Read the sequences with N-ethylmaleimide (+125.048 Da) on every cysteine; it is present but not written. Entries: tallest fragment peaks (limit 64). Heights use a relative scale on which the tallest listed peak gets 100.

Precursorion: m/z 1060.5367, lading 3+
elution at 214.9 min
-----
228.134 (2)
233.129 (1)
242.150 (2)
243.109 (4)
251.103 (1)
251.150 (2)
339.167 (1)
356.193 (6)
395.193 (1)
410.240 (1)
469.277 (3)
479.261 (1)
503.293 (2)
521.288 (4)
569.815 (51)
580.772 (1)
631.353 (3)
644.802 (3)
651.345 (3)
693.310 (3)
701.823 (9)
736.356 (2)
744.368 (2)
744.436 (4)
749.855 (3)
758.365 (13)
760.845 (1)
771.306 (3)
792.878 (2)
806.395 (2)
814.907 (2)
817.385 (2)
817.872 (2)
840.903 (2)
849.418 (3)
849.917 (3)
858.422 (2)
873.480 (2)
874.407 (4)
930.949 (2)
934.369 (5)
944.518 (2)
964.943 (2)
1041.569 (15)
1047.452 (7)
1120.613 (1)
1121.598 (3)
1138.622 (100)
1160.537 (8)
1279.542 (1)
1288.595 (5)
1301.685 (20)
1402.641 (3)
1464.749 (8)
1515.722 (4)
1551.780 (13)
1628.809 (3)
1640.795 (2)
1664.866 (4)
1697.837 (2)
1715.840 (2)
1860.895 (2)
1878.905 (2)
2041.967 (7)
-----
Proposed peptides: {"ANDHEGFYLLQNLLSYYPPAEIQTNLR": "90%"}
Chemical formula: C145H215N37O44 | Monoisotopic mass: 3178.5724 Da | Intensity explained: 92% | Bond coverage: 17 of 26 | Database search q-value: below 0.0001 | Protein: Exportin-2 (Cse1, Q9XZU1) | Protein's organism: Drosophila melanogaster | Order taken from the database: A1-F7, T24-R27
Assignments: 228.134 = NL internal | 242.150 = LQ internal | 243.109 = QN internal | 251.103 = SY internal | 356.193 = LQN internal | 395.193 = PPAE internal | 469.277 = LLQN internal | 503.293 = y4 | 521.288 = y9^2 | 569.815 = y10^2 | 580.772 = b10^2 | 631.353 = y5 | 644.802 = b11^2 | 651.345 = y11^2 | 693.310 = b12-NH3^2 | 701.823 = b12^2 | 744.436 = y6 | 749.855 = b13-NH3^2 | 758.365 = b13^2 | 771.306 = b7 | 806.395 = b14-NH3^2 | 814.907 = b14^2 | 849.418 = b15-H2O^2 | 849.917 = b15-NH3^2 | 858.422 = b15^2 | 873.480 = y7 | 930.949 = b16-H2O^2 | 934.369 = b8 | 944.518 = y8 | 1041.569 = y9 | 1047.452 = b9 | 1120.613 = y10-H2O | 1121.598 = y10-NH3 | 1138.622 = y10 | 1160.537 = b10 | 1288.595 = b11 | 1301.685 = y11 | 1402.641 = b12 | 1464.749 = y12 | 1515.722 = b13 | 1551.780 = y13 | 1628.809 = b14 | 1664.866 = y14 | 1697.837 = b15-H2O | 1715.840 = b15 | 1860.895 = b16-H2O | 1878.905 = b16 | 2041.967 = b17

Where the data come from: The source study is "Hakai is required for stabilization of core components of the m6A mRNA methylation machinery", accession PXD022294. Sample source (organism): Drosophila melanogaster. The proteins had been digested by trypsin. Mass spectrometer Q Exactive Plus, fragmentation HCD.